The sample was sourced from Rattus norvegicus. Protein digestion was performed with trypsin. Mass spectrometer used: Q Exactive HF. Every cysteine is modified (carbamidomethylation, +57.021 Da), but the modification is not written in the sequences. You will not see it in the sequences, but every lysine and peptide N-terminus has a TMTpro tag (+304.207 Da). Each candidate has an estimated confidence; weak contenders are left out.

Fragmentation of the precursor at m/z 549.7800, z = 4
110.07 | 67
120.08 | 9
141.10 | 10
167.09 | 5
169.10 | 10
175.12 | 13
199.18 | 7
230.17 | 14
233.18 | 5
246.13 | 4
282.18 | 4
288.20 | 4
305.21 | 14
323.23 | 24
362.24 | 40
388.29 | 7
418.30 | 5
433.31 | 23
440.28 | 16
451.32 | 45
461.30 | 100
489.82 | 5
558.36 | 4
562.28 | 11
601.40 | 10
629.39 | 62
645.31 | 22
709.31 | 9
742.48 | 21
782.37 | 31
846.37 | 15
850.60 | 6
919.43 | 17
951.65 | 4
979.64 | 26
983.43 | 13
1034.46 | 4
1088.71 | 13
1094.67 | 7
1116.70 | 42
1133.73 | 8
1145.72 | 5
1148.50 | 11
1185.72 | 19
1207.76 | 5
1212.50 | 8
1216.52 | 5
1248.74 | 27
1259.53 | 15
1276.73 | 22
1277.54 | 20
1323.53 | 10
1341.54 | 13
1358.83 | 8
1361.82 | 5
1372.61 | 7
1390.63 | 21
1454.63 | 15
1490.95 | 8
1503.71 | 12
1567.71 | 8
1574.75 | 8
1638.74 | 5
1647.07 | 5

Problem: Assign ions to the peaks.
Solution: y1 +R at 175.12; y2 +I at 288.20; y4 +NC at 562.28; y5 +M[Oxidation] at 709.31; y6 +H at 846.37; y7 +H at 983.43; y9 +ND at 1212.50; y10 +E at 1341.54; y11 +I at 1454.63; y12 +L at 1567.71; y13 +A at 1638.74; b1 +G at 362.24; b2 +V at 461.30; b3 +P at 558.36; b4 +A at 629.39; b5 +L at 742.48; y5-CH4SO at 645.31; y6-CH4SO at 782.37; y7-CH4SO at 919.43; y8-CH4SO at 1034.46; y9-CH4SO at 1148.50; y10-CH4SO at 1277.54; y10-H2O at 1323.53; y11-CH4SO at 1390.63; y12-CH4SO at 1503.71; y13-CH4SO at 1574.75; a2 at 433.31; a4 at 601.40; internal-PA-CO at 141.10; internal-PA at 169.10; internal-PAL at 282.18; Imm-H at 110.07; cleaved tag at 305.21

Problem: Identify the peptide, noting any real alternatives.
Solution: GVPALIENDHHM[Oxidation]NCIR
Confidence: very strong
Alternative assignments: none in contention

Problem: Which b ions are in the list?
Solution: b1, b2, b3, b4 and b5.